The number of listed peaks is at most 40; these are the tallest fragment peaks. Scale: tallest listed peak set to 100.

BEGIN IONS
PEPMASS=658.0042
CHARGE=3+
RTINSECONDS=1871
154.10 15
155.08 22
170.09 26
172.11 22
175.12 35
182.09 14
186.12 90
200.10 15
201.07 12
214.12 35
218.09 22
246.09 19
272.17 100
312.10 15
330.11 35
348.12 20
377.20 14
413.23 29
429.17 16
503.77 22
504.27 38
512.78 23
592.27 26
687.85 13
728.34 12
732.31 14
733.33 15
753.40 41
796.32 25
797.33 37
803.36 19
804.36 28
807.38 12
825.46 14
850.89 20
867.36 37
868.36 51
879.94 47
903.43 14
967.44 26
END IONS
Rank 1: NVAEALGHSPKDPGGGGGPVR (strong)
Modifications: none
Molecular formula: C83H134N28O28
Precursor error: -0.7 ppm
Share of listed intensity explained: 25%
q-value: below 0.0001
Protein match: Interferon regulatory factor 2-binding protein 1 (IRF2BP1, Q8IU81)
Position in protein: 428-448
Taxon: Homo sapiens
Precursor neutral mass: 1970.991 Da
Ion assignments: 175.12 is y1; 186.12 is y3 2+; 753.40 is y9; 377.20 is y9 2+; 687.85 is y15 2+; 879.94 is y19 2+; 214.12 is b2

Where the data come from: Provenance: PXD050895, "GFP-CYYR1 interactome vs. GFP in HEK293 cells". Sample organism: Homo sapiens. Sample conditions: strain: HEK293; material: cell lysate; extract: GFP-Trap affinity pull-down. The peptides come from proteins digested with trypsin. Instrument: Q Exactive HF-X; fragmentation: HCD.